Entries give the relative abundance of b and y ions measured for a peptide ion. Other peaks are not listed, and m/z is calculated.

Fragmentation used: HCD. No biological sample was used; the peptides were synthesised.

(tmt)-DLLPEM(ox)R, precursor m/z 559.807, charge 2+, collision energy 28
175.12 280 y1
322.15 1000 y2
345.20 310 b1
458.28 130 b2
548.25 80 y4
571.37 480 b3
661.33 20 y5
774.42 50 y6
797.46 460 b5
944.50 30 b6

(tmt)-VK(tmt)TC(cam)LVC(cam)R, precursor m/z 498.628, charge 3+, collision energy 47
175.12 1000 y1
329.24 230 b1
335.15 160 y2
343.75 180 b2^2
394.28 340 b3^2
434.22 110 y3
474.29 670 b4^2
530.83 110 b5^2
547.30 150 y4
583.32 50 y7^2
707.33 100 y5
808.38 100 y6

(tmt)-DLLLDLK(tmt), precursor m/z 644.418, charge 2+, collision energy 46
345.20 1000 b1
376.28 250 y1
458.28 590 b2
489.36 420 y2
571.37 400 b3
604.39 120 y3
684.45 100 b4
717.47 80 y4
799.48 310 b5
830.55 30 y5
912.56 10 b6
943.64 20 y6

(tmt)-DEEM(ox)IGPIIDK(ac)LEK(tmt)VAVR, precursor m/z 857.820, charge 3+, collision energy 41
175.12 740 y1
274.19 90 y2
345.20 480 b1
401.28 260 y5^2
444.29 190 y4
465.80 50 y6^2
474.24 490 b2
522.34 70 y7^2
603.28 1000 b3
607.40 990 y8^2
664.91 120 y9^2
721.45 120 y10^2
750.32 380 b4
801.55 210 y5
826.52 290 y12^2
855.03 290 y13^2
863.40 90 b5
911.57 80 y14^2
920.42 190 b6
930.59 190 y6
1043.68 150 y7
1213.78 200 y8
1328.81 250 y9
1441.89 140 y10
1652.03 70 y12
1709.05 90 y13

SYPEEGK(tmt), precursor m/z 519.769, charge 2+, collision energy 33
251.10 20 b2
376.28 20 y1
394.72 1000 y5^2
433.30 170 y2
476.25 10 y6^2
562.34 320 y3
691.38 150 y4
788.44 150 y5

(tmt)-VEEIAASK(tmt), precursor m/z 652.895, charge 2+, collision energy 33
329.24 510 b1
376.28 1000 y1
458.28 290 b2
463.31 190 y2
534.34 260 y3
587.32 610 b3
605.38 710 y4
700.41 610 b4
718.47 360 y5
771.45 240 b5
842.48 270 b6
847.51 280 y6
976.55 730 y7

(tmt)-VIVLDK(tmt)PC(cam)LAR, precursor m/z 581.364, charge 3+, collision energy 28
175.12 120 y1
329.24 80 b1
442.32 40 b2
487.29 1000 y6^2
541.39 40 b3
544.81 20 y7^2
563.88 250 b6^2
601.35 20 y8^2
616.32 50 y5
650.88 40 y9^2
654.48 10 b4
692.43 40 b8^2
707.43 130 y10^2
748.97 50 b9^2
769.50 290 b5
784.49 120 b10^2

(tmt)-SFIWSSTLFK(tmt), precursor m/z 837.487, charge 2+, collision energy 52
317.20 1000 b1
376.28 150 y1
464.27 670 b2
523.34 100 y2
577.35 210 b3
636.43 20 y3
763.43 40 b4
850.47 20 b5

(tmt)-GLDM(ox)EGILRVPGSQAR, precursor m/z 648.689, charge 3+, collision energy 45
175.12 540 y1
246.16 80 y2
287.19 190 b1
308.16 80 y6^2
374.21 50 y3
400.28 160 b2
461.25 40 y4
492.29 40 y9^2
515.30 670 b3
518.27 150 y5
548.83 20 y10^2
577.34 240 y11^2
615.32 1000 y6
641.86 90 y12^2
662.34 50 b4
714.39 360 y7
715.38 100 y13^2
848.40 60 b6
870.49 30 y8
961.49 30 b7
983.57 20 y9

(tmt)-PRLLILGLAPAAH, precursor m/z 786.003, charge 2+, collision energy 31
156.08 1000 y1
227.11 320 y2
298.15 50 y3
395.20 810 y4
466.24 120 y5
468.33 20 b6^2
496.84 50 b7^2
553.39 130 b8^2
588.91 480 b9^2
636.35 60 y7
637.43 40 b10^2
672.95 390 b11^2
708.47 330 b12^2
709.49 20 b4
749.43 40 y8
822.58 40 b5
935.66 60 b6
992.68 50 b7
1105.77 170 b8
1176.80 640 b9
1344.89 130 b11
1415.93 390 b12

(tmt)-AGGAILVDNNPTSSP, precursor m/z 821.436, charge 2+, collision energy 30
116.07 150 y1
203.10 170 y2
290.13 20 y3
301.21 30 b1
358.23 30 b2
391.18 30 y4
415.25 20 b3
486.29 130 b4
488.24 230 y5
599.37 520 b5
712.46 710 b6
811.52 670 b7
926.55 300 b8
1040.59 300 b9
1154.64 1000 b10
1251.69 10 b11
1352.74 50 b12
1439.77 30 b13